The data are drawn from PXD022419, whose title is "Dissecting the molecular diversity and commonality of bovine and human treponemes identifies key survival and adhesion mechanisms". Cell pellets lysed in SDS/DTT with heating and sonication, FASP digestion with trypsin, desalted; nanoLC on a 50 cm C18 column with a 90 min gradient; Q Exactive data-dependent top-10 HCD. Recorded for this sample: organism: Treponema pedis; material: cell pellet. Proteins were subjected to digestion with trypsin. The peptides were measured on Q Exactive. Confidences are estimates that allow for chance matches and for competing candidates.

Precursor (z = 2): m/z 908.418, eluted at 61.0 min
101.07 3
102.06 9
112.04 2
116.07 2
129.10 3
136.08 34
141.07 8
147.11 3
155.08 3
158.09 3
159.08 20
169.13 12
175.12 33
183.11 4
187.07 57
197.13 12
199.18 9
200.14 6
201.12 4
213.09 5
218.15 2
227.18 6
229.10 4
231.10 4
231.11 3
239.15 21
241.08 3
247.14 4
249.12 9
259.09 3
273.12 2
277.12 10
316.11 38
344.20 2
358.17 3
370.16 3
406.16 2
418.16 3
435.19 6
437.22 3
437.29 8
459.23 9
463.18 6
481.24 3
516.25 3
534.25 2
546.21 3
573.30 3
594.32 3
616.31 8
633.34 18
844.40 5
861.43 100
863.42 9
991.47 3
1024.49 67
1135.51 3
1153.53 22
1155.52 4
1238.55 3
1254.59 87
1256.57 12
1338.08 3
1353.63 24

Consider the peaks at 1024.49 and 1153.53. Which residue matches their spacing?
With a residue mass of 129.04, glutamate (E) matches the gap of 129.04.

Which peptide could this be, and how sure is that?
{"GEEFVTEYPMPVFDR": "99%"}

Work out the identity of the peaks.
175.12	y1
437.22	y3
633.34	y5
861.43	y7
1024.49	y8
1153.53	y9
1254.59	y10
187.07	b2
316.11	b3
463.18	b4
158.09	y1-NH3
273.12	y2-NH3
616.31	y5-NH3
844.40	y7-NH3
159.08	a2
435.19	a4
169.13	int PV-CO
183.11	int VT-H2O
197.13	int PV
201.12	int VT
213.09	int TE-H2O
229.10	int PM
231.10	int TE
241.08	int EE-H2O
247.14	int FV
249.12	int EF-CO
259.09	int EE
277.12	int EF
344.20	int PVF
406.16	int EEF
102.06	imm E
136.08	imm Y

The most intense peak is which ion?
Assignment for m/z 861.43: y7, i.e. the last 7 residues (PMPVFDR), charge 1+.

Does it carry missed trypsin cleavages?
None were missed.

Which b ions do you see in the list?
b2, b3 and b4.